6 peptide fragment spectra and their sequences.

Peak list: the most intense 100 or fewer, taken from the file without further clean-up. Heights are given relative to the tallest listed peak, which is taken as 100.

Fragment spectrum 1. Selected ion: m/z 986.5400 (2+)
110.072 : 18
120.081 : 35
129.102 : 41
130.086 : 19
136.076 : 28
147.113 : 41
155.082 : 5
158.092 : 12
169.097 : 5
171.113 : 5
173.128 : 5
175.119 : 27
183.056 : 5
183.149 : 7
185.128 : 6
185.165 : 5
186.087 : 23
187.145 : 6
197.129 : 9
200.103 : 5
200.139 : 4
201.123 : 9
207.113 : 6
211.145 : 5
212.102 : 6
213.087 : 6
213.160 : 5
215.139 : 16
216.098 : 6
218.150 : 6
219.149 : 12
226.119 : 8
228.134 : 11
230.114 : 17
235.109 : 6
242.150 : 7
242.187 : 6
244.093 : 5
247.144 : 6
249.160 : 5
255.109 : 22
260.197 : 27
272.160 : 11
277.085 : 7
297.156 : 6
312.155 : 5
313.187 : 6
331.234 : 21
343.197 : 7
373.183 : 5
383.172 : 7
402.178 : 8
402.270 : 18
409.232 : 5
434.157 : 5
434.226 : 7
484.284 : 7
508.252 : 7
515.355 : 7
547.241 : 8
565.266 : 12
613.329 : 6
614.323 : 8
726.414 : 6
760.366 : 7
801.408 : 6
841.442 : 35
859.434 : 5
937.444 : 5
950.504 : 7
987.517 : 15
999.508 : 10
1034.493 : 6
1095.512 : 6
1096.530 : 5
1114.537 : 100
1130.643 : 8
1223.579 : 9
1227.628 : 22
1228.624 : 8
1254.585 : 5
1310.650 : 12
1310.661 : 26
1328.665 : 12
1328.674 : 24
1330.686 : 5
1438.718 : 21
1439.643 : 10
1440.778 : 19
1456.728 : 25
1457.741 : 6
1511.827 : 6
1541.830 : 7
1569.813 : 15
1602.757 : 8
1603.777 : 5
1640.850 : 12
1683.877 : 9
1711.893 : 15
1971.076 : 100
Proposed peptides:
1) VLRDEIDSADITQLAALK isolated at M+1 - 99%
Labelled peaks: 1971.08 precursor, 1114.54 b10, 147.11 y1, 129.10 y1-H2O, 841.44 b7, 260.20 y2, 1310.66 b12-H2O, 1456.73 b13, 1227.63 b11, 1438.72 b13-H2O, 331.23 y3, 130.09 y1-NH3, 402.27 y4, 1711.89 b16, 1569.81 b14, 1328.67 b12, 1640.85 b15, 999.51 b9, 1228.62 b11+i, 1130.64 y11, 515.36 y5, 343.20 int(ITQ), 484.28 b4, 313.19 int(QLA), 613.33 b5, 1457.74 b13+i, 242.19 y2-H2O, 726.41 b6, 213.16 b2, 1096.53 b10-H2O, 185.17 a2

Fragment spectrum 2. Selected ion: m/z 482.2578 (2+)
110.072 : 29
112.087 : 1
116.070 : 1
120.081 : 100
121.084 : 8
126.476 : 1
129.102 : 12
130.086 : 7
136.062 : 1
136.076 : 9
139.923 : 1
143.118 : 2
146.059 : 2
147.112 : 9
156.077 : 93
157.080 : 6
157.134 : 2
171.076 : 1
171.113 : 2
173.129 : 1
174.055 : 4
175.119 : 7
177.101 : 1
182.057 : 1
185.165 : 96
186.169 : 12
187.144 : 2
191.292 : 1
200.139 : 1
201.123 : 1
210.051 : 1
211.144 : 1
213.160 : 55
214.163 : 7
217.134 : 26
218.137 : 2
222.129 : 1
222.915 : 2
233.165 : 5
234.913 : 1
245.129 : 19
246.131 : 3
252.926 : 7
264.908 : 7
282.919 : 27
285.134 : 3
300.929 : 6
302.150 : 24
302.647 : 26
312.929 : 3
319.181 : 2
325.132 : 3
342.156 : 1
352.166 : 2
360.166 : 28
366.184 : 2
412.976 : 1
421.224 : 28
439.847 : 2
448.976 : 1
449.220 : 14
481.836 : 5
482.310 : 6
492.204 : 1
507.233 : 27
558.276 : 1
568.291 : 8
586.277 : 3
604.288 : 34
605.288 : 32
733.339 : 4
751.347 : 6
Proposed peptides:
1) VLFPFGFH - 98%
Peptide ends: one end was not made by the enzyme
Labelled peaks: 120.08 F immonium, 185.17 a2, 156.08 y1, 213.16 b2, 604.29 y5, 110.07 H immonium, 360.17 y3, 507.23 y4, 217.13 int(FP-CO), 302.65 y5^2, 302.15 int(PFG), 245.13 int(FP), 449.22 int(FPFG), 186.17 a2+i, 121.08 F immonium+i, 214.16 b2+i, 157.08 y1+i, 285.13 y2-H2O, 246.13 int(FP)+i, 352.17 int(FGF), 218.14 int(FP-CO)+i, 342.16 y3-H2O

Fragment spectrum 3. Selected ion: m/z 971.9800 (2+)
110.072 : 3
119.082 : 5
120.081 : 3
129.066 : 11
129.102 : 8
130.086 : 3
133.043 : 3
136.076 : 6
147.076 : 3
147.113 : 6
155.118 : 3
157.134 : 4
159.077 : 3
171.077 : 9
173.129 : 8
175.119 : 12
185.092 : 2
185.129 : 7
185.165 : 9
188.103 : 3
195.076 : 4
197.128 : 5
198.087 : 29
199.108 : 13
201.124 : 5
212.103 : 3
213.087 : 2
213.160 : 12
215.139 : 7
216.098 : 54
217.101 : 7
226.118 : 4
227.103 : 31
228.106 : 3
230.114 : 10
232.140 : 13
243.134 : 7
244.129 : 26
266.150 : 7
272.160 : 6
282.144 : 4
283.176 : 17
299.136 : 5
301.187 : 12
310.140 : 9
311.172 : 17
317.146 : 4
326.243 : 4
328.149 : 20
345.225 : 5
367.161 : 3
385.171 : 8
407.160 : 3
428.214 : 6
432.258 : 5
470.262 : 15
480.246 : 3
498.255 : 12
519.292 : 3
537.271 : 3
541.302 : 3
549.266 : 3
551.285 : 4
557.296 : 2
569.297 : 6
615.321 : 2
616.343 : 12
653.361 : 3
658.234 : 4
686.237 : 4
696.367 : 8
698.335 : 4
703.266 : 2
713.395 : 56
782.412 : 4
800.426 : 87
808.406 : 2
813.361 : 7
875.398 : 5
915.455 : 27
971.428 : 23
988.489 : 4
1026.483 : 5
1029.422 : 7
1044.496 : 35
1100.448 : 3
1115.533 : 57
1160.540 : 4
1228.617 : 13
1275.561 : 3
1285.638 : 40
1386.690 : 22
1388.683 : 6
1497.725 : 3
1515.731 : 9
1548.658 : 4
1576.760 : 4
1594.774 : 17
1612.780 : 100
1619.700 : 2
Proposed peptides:
1) GASLPETGLAEDSPPSSLGR isolated at M+2 - 90%
Labelled peaks: 1612.78 y16, 800.43 y8, 1115.53 y11, 713.40 y7, 216.10 b3, 1285.64 y13, 1044.50 y10, 227.10 int(PE), 198.09 b3-H2O, 915.46 y9, 1386.69 y14, 328.15 int(PET), 1594.77 y16-H2O, 311.17 b4-H2O, 1228.62 y12, 232.14 y2, 199.11 int(PE-CO), 616.34 y6, 175.12 y1, 498.26 int(PETGL), 129.07 b2, 1515.73 y15, 310.14 int(PET-H2O), 173.13 int(SL-CO), 696.37 y7-NH3, 385.17 int(PETG), 185.13 int(LA), 217.10 b3+i, 569.30 int(PETGLA), 272.16 int(ASL), 432.26 y4, 345.23 y3, 201.12 int(SL), 1026.48 y10-H2O, 282.14 int(SPP), 782.41 y8-H2O, 157.13 int(LA-CO), 228.11 int(PE)+i, 1497.73 y15-H2O, 549.27 y11-H2O^2, 519.29 y5, 537.27 b6-H2O, 159.08 int(AS), 188.10 a3, 185.09 int(SP)

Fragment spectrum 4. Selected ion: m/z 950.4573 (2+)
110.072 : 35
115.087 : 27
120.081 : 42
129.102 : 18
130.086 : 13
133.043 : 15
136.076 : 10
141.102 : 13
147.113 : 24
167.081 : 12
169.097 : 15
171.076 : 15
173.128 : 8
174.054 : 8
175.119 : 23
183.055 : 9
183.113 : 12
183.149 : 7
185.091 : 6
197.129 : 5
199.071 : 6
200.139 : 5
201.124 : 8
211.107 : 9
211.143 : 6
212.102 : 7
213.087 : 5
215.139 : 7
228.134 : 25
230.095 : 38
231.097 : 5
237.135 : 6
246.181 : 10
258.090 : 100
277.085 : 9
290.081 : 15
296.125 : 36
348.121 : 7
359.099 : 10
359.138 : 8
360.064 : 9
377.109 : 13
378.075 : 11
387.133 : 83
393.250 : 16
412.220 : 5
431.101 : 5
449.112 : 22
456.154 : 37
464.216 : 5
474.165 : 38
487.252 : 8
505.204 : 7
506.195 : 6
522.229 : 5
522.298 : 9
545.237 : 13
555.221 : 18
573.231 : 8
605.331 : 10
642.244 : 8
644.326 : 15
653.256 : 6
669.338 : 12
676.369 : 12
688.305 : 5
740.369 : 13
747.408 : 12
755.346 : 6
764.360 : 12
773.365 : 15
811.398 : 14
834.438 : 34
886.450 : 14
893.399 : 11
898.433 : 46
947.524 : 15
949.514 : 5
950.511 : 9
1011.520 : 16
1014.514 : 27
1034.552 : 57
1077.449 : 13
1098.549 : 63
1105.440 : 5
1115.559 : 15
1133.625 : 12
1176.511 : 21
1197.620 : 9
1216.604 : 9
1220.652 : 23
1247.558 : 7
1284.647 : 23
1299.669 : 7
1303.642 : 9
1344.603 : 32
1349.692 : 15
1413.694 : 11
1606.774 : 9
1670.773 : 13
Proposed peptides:
1) INPC[Carbamidomethyl]ESVSISAAM[Oxidation]EFVK isolated at M+2 - 99%
Labelled peaks: 387.13 int(PC[Carbamidomethyl]E), 1098.55 y10, 1034.55 y10-CH4SO, 898.43 y8, 120.08 F immonium, 474.17 int(PC[Carbamidomethyl]ES), 834.44 y8-CH4SO, 228.13 b2, 147.11 y1, 1220.65 y12-CH4SO, 1284.65 y12, 129.10 y1-H2O, 1011.52 y9, 393.25 y3, 1349.69 y13-CH4SO, 947.52 y9-CH4SO, 133.04 C(cam) immonium, 811.40 y7, 1670.77 y15, 130.09 y1-NH3, 377.11 int(C[Carbamidomethyl]ES), 740.37 y6, 747.41 y7-CH4SO, 676.37 y6-CH4SO, 1133.63 y11-CH4SO, 1413.69 y13, 605.33 y5-CH4SO, 246.18 y2, 359.10 int(C[Carbamidomethyl]ES-H2O), 1197.62 y11, 211.11 b2-NH3, 1606.77 y15-CH4SO, 573.23 int(PC[Carbamidomethyl]ESV), 348.12 int(AM[Oxidation]E), 200.14 a2

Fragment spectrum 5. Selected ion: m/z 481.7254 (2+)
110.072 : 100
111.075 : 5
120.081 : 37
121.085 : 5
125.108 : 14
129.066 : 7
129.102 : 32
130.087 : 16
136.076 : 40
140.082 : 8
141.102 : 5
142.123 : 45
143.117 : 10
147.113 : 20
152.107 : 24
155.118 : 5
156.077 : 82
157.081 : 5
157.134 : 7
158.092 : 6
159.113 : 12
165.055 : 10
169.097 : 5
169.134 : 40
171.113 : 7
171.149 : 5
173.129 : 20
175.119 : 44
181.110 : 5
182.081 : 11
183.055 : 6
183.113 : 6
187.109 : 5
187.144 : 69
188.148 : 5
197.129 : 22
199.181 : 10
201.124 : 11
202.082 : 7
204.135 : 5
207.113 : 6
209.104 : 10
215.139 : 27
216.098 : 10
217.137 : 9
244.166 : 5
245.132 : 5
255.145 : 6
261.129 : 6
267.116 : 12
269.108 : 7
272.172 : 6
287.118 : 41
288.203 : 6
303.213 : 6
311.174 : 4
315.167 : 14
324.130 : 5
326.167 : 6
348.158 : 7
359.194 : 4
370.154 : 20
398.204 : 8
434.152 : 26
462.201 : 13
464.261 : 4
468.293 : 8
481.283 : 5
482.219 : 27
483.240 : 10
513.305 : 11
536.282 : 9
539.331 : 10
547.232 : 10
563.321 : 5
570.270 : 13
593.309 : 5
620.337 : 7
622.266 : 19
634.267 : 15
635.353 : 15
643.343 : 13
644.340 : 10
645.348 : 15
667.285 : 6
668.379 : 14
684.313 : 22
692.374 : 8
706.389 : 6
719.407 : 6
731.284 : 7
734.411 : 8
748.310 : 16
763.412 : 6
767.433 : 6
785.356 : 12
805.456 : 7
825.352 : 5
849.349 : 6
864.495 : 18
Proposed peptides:
1) LTNSLM[Oxidation]MH - 99%
Peptide ends: one end was not made by the enzyme
Labelled peaks: 110.07 H immonium, 156.08 y1, 187.14 a2, 287.12 y2, 215.14 b2, 434.15 y3, 684.31 y6-CH4SO, 197.13 b2-H2O, 370.15 y3-CH4SO, 748.31 y6, 634.27 y5, 315.17 int(NSL), 570.27 y5-CH4SO, 462.20 int(NSLM[Oxidation]), 785.36 y7-CH4SO, 483.24 y4-CH4SO, 547.23 y4, 398.20 b4-H2O, 348.16 int(SLM[Oxidation]), 731.28 y6-NH3, 269.11 y2-H2O, 849.35 y7, 188.15 a2+i, 157.08 y1+i, 111.08 H immonium+i, 311.17 b3-H2O

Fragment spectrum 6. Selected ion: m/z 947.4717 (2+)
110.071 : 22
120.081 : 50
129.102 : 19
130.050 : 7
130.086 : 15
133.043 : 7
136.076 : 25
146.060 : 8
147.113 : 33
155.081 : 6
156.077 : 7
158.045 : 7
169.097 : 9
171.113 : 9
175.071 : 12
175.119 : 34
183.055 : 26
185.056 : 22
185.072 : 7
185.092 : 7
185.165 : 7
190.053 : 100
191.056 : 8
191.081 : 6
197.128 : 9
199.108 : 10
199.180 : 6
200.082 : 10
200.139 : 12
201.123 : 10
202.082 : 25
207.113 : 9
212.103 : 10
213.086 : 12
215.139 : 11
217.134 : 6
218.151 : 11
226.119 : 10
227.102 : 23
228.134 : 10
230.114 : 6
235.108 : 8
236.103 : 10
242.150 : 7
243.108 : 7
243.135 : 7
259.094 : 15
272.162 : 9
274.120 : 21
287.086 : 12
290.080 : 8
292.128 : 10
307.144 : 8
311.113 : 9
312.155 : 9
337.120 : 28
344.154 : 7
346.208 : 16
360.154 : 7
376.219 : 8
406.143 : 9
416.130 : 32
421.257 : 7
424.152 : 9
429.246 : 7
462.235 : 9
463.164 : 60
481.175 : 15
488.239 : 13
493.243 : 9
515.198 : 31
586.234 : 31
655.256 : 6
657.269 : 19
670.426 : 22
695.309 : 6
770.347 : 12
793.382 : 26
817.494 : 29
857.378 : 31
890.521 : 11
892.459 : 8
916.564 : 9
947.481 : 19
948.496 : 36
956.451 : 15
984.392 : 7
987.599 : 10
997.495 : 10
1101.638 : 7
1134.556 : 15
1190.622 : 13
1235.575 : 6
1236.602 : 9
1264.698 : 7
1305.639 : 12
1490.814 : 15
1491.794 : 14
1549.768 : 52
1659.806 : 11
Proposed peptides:
1) NSN[Deamidated]SPEYNAVFPLAITR - 85%
Labelled peaks: 120.08 F immonium, 175.12 y1, 817.49 y7, 202.08 b2, 136.08 Y immonium, 185.06 b2-NH3, 670.43 y6, 1490.81 y13, 987.60 y9, 916.56 y8, 1264.70 y11, 1101.64 y10

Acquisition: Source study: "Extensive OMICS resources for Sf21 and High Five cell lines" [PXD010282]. The study's record names Spodoptera frugiperda and Trichoplusia ni. Digestion was done with trypsin. The software merged each recognised isotope cluster into one peak at charge 1.